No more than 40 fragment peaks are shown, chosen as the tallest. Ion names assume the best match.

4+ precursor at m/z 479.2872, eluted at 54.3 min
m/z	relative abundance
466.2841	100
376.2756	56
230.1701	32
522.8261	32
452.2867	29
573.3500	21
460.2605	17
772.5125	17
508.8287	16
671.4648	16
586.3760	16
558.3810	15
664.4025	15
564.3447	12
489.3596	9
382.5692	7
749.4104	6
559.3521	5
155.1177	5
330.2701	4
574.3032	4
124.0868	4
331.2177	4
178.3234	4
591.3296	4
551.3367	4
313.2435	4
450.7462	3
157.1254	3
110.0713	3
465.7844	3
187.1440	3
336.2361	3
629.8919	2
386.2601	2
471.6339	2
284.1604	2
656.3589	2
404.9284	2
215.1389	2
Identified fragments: y1 (376.28) | y2 (489.36) | y3 (656.36) | b1 (331.22) | b2 (460.26) | b3 (574.30) | b4++ (466.28) | b5++ (522.83) | b6++ (573.35) | b7++ (629.89) | y3-H3PO4 (558.38) | y4-H3PO4 (671.46) | y4-H3PO4++ (336.24) | y5-H3PO4 (772.51) | b6-H2O++ (564.34) | b8-H3PO4++ (664.40) | IT-CO internal (187.14) | IT internal (215.14) | tag ion (230.17)
Proposed peptides: {"(tmt)-TENK(tmt)ITLS(ph)IK(tmt)": "99%"}
PTMs: a TMT 6/10/11-plex tag on the N-terminus, a TMT 6/10/11-plex tag on K4, phosphorylation on S8 and a TMT 6/10/11-plex tag on K10
Formula: C74[13C]12H152N16[15N]3O26P
Precursor error: -0.5 ppm
Matched intensity: 74%
Backbone bonds with an ion: 9 of 9

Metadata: Organism: Mus musculus. Sample details: strain: C57BL/6J; material: quadriceps muscle; extract: TiO2 phosphopeptide enrichment (acetyl-lysine flow-through); sex: male; mixed groups: young, aged, aged + Corylin, pooled reference. Digestion was done with trypsin. Tandem mass spectra were obtained on Orbitrap Fusion Lumos.